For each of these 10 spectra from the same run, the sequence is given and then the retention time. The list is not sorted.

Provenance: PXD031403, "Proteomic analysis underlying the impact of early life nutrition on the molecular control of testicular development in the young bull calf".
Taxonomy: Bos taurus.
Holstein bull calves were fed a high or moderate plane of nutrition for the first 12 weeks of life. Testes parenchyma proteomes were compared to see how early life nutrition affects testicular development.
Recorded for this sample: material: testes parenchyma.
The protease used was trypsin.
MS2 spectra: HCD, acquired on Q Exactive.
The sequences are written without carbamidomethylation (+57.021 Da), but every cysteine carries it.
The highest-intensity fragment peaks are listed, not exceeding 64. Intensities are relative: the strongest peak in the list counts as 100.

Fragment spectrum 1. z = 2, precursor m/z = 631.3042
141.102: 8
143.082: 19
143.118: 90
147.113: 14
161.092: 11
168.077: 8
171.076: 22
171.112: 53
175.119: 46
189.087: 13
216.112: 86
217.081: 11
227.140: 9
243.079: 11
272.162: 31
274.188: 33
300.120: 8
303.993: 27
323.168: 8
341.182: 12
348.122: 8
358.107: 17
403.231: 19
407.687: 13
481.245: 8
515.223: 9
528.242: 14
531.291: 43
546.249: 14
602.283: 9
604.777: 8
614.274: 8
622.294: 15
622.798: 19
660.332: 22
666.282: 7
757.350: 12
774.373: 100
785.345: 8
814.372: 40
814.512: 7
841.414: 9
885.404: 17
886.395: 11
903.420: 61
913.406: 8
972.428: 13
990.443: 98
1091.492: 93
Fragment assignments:
175.119 → y1 +R
274.188 → y2 +V
403.231 → y3 +E
531.291 → y4 +Q
660.332 → y5 +E
774.373 → y6 +N
903.420 → y7 +E
990.443 → y8 +S
1091.492 → y9 +T
546.249 → y9²⁺
171.112 → b2 +GI
272.162 → b3 +T
602.283 → b6 +SEN
757.350 → y6-NH3
885.404 → y7-H2O
886.395 → y7-NH3
972.428 → y8-H2O
341.182 → b4-H2O
143.118 → a2
622.294 → precursor-H2O²⁺
622.798 → precursor-NH3²⁺
161.092 → internal TS-CO
171.076 → internal TS-H2O
189.087 → internal TS
217.081 → internal SE
Top candidate: GITSENEQEVR (prob. 0.99)
Retention time: 23.7 min

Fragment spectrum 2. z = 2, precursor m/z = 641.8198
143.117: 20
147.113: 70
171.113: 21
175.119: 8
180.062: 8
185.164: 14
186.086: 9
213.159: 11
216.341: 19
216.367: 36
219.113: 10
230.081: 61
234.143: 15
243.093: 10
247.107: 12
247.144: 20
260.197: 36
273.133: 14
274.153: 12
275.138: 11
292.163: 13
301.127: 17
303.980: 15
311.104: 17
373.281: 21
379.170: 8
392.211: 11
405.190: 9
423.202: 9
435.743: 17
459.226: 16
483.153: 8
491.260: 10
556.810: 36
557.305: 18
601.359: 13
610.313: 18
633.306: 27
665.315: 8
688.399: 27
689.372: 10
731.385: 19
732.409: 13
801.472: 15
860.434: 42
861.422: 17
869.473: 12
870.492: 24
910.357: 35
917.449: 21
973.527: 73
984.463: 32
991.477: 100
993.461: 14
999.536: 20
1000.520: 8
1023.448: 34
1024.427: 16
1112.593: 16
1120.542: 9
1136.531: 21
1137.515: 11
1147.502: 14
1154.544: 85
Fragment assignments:
147.113 → y1 +K
260.197 → y2 +L
373.281 → y3 +L
731.385 → y6 +END
860.434 → y7 +E
991.477 → y8 +M
1154.544 → y9 +Y
292.163 → b2 +KY
423.202 → b3 +M
910.357 → b7
1023.448 → b8 +L
1136.531 → b9 +L
1137.515 → y9-NH3
274.153 → b2-H2O
275.138 → b2-NH3
405.190 → b3-H2O
633.306 → precursor-NH3²⁺
Top candidate: KYMEENDLLK (prob. 0.99)
Retention time: 43.0 min

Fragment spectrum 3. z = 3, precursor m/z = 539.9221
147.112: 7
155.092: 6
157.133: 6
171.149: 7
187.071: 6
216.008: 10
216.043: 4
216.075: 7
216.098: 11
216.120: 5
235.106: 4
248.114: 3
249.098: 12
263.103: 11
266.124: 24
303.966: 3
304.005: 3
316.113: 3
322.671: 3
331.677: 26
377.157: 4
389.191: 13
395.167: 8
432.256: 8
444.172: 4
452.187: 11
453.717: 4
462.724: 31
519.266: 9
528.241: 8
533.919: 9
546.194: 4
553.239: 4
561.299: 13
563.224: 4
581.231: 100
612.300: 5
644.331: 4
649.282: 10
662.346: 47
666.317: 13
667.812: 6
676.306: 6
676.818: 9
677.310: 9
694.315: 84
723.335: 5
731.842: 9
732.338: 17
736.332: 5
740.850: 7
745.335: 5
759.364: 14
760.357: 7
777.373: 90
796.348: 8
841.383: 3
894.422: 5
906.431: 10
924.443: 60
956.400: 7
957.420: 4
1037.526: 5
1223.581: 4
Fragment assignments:
147.112 → y1 +K
432.256 → y3 +RE
561.299 → y4 +E
662.346 → y5 +T
331.677 → y5²⁺
777.373 → y6 +D
389.191 → y6²⁺
924.443 → y7 +F
462.724 → y7²⁺
1037.526 → y8 +I
519.266 → y8²⁺
1223.581 → y10 +GE
612.300 → y10²⁺
676.818 → y11²⁺ +E
740.850 → y12²⁺ +Q
266.124 → b2 +HQ
395.167 → b3 +E
452.187 → b4 +G
581.231 → b5 +E
694.315 → b6 +I
841.383 → b7 +F
736.332 → b12²⁺
644.331 → y5-H2O
322.671 → y5-H2O²⁺
759.364 → y6-H2O
906.431 → y7-H2O
453.717 → y7-H2O²⁺
667.812 → y11-H2O²⁺
731.842 → y12-H2O²⁺
732.338 → y12-NH3²⁺
248.114 → b2-H2O
249.098 → b2-NH3
377.157 → b3-H2O
563.224 → b5-H2O
676.306 → b6-H2O
553.239 → a5
666.317 → a6
533.919 → precursor-H2O³⁺
187.071 → internal EG
235.106 → internal FD-CO
263.103 → internal FD
316.113 → internal EGE
444.172 → internal QEGE
Top candidate: HQEGEIFDTEREK (prob. 0.99)
Retention time: 29.7 min

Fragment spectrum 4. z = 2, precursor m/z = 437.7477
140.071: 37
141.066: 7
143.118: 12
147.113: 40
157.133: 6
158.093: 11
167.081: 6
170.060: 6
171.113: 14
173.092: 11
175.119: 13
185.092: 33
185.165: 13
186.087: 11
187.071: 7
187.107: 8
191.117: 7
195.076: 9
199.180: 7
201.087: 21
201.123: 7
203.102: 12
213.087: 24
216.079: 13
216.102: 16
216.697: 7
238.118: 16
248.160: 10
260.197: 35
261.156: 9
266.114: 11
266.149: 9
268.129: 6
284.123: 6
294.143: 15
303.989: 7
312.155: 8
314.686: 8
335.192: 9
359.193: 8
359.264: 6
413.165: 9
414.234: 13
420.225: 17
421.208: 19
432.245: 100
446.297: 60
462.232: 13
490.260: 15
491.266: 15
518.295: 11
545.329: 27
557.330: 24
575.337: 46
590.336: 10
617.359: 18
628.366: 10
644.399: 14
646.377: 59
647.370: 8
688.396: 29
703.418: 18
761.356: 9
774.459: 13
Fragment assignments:
147.113 → y1 +K
248.160 → y2 +T
335.192 → y3 +S
432.245 → y4 +P
545.329 → y5 +L
644.399 → y6 +V
414.234 → y4-H2O
213.087 → b2-H2O
312.155 → b3-H2O
203.102 → a2
Top candidate: ETVLPSTK (prob. 0.99)
Likely co-fragmented peptide: ETAESVLK, 2+, precursor 438.74. Ions: y2 260.197, y3 359.264, y4 446.297, y5 575.337, y6 646.377
Retention time: 28.8 min

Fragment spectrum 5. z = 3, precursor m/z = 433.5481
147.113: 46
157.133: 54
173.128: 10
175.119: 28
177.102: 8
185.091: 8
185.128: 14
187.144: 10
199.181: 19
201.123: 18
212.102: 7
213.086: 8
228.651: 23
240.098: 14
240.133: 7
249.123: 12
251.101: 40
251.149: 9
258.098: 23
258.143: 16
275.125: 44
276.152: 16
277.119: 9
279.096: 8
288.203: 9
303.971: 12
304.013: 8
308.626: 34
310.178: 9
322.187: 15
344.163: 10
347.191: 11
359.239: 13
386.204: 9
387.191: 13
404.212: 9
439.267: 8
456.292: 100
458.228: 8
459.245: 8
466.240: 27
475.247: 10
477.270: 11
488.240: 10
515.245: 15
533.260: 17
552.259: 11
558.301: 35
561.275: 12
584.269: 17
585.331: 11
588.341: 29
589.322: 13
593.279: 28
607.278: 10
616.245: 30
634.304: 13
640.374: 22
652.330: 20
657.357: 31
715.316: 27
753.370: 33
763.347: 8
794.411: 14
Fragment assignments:
147.113 → y1 +K
276.152 → y2 +E
404.212 → y3 +Q
533.260 → y4 +E
634.304 → y5 +T
593.279 → y9²⁺
258.143 → y2-H2O
386.204 → y3-H2O
387.191 → y3-NH3
515.245 → y4-H2O
561.275 → y9-CH4SO²⁺
584.269 → y9-H2O²⁺
Top candidate: LKFEM(ox)TEQEK (prob. 0.99)
Retention time: 26.6 min

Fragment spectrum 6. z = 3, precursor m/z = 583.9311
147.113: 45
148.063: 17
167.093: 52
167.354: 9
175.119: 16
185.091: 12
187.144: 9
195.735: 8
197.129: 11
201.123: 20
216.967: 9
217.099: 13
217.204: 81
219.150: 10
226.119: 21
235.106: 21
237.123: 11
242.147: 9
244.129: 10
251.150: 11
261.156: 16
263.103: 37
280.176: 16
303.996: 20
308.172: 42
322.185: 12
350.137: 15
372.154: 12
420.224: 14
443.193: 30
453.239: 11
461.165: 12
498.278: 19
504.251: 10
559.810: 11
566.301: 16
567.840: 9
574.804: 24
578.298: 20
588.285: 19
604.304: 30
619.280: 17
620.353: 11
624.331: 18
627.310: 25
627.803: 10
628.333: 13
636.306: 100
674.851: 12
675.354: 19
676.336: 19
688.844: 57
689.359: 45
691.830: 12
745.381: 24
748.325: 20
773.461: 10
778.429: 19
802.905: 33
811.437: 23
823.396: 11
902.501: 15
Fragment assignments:
175.119 → y1 +R
498.278 → y4 +HSV
811.437 → y7 +ALE
636.306 → y11²⁺
263.103 → b2 +FD
350.137 → b3 +S
604.304 → y11-CH4SO²⁺
691.830 → y12-H2O²⁺
461.165 → b4-H2O
235.106 → a2
Top candidate: FDSEPSEM(ox)ALEHSVR (prob. 0.99)
Retention time: 46.5 min

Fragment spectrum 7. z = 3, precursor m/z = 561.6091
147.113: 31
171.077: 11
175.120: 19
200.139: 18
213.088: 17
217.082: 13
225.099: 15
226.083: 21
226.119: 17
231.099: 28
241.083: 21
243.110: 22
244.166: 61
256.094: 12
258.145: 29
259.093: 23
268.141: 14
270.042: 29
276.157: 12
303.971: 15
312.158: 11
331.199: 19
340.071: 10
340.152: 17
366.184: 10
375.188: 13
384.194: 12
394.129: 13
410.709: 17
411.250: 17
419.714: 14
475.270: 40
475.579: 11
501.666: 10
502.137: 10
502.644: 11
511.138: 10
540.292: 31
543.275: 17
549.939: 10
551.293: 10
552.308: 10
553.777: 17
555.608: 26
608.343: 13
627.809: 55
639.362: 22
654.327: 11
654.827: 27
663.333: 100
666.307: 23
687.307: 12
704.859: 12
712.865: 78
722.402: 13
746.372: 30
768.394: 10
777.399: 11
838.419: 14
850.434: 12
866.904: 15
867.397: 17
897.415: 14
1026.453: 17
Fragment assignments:
175.120 → y1 +R
411.250 → y3 +HV
540.292 → y4 +E
639.362 → y5 +V
768.394 → y6 +E
627.809 → y10²⁺
663.333 → y11²⁺ +A
712.865 → y12²⁺ +V
475.579 → y12³⁺
777.399 → y13²⁺ +E
259.093 → b2 +EE
654.827 → y11-NH3²⁺
241.083 → b2-H2O
340.152 → b3-H2O
654.327 → b6-H2O
897.415 → b8-H2O
1026.453 → b9-H2O
231.099 → a2
555.608 → precursor-H2O³⁺
258.145 → internal VAS
Top candidate: EEVASRDQEVEHVR (prob. 0.99)
Retention time: 21.3 min

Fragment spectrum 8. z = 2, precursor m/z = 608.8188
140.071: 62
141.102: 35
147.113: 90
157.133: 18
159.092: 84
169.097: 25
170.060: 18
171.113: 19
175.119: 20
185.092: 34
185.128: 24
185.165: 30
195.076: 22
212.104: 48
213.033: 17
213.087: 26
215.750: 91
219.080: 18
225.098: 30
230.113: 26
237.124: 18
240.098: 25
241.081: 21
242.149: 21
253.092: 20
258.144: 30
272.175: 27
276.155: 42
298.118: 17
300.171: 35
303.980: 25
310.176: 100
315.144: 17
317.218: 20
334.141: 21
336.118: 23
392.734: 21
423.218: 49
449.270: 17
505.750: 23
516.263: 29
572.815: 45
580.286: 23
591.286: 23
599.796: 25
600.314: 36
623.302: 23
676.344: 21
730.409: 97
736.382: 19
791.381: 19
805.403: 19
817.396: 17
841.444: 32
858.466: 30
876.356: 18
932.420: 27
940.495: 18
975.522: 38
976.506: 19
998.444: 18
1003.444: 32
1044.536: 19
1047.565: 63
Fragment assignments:
147.113 → y1 +K
317.218 → y3 +AV
730.409 → y7
858.466 → y8 +Q
1044.536 → y9 +W
841.444 → y8-NH3
159.092 → imm(W)
Top candidate: ATWQGQEVAVK (prob. 0.98)
Retention time: 39.6 min

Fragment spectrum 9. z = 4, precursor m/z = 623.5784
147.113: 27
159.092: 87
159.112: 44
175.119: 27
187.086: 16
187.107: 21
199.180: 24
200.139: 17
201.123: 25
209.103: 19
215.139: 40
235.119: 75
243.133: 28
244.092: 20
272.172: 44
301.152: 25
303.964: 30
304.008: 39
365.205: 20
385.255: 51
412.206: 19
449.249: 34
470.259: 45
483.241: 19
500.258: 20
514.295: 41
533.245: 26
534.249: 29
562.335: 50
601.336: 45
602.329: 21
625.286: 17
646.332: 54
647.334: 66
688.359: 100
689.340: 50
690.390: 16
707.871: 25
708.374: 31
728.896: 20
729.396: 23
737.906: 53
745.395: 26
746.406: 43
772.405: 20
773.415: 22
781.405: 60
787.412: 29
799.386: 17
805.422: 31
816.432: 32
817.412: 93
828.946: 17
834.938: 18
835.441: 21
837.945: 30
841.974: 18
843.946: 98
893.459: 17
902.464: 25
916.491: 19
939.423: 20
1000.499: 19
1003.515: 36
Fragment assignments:
175.119 → y1 +R
272.172 → y2 +P
385.255 → y3 +L
514.295 → y4 +E
601.336 → y5 +S
688.359 → y6 +S
817.412 → y7 +E
737.906 → y12²⁺
843.946 → y14²⁺ +PD
235.119 → b2 +HP
449.249 → b4 +TL
562.335 → b5 +L
690.390 → b6 +Q
805.422 → b7 +D
902.464 → b8 +P
707.871 → b12²⁺
781.405 → b13²⁺ +F
837.945 → b14²⁺ +L
799.386 → y7-H2O
728.896 → y12-H2O²⁺
729.396 → y12-NH3²⁺
834.938 → y14-H2O²⁺
835.441 → y14-NH3²⁺
787.412 → b7-H2O
772.405 → b13-H2O²⁺
828.946 → b14-H2O²⁺
893.459 → b15-H2O²⁺
215.139 → internal TL
243.133 → internal LE
244.092 → internal QD
470.259 → internal LLQD
708.374 → b12²⁺+i
Top candidate: HPTLLQDPDLRQFLESSELPR (prob. 0.99)
Retention time: 96.3 min

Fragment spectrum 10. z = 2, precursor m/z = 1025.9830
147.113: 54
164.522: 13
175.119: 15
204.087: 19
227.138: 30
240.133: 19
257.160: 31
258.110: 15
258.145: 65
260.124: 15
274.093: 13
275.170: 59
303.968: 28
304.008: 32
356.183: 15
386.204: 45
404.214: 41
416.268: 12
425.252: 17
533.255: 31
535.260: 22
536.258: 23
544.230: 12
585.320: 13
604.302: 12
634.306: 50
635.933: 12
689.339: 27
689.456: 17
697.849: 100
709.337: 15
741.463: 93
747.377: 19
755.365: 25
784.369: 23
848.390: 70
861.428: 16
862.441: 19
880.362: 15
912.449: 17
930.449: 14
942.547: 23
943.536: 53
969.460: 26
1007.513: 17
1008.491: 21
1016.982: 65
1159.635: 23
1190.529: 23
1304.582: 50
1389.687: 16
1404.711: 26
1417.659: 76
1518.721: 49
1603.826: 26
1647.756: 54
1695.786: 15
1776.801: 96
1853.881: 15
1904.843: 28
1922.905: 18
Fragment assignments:
147.113 → y1 +K
275.170 → y2 +Q
404.214 → y3 +E
533.255 → y4 +E
634.306 → y5 +T
747.377 → y6 +L
861.428 → y7 +N
697.849 → y11²⁺
755.365 → y12²⁺ +D
1695.786 → y14 +GE
848.390 → y14²⁺
969.460 → y16²⁺ +LE
227.138 → b2 +(ac)-AL
356.183 → b3 +E
912.449 → b8
1190.529 → b10 +DY
1304.582 → b11 +N
1417.659 → b12 +L
709.337 → b12²⁺
1518.721 → b13 +T
1647.756 → b14 +E
1776.801 → b15 +E
1904.843 → b16 +Q
257.160 → y2-H2O
258.145 → y2-NH3
386.204 → y3-H2O
689.339 → y11-NH3²⁺
1016.982 → precursor-H2O²⁺
258.110 → internal EQ
Top candidate: (ac)-ALEGEDVRDYNLTEEQK (prob. 0.99)
Retention time: 61.6 min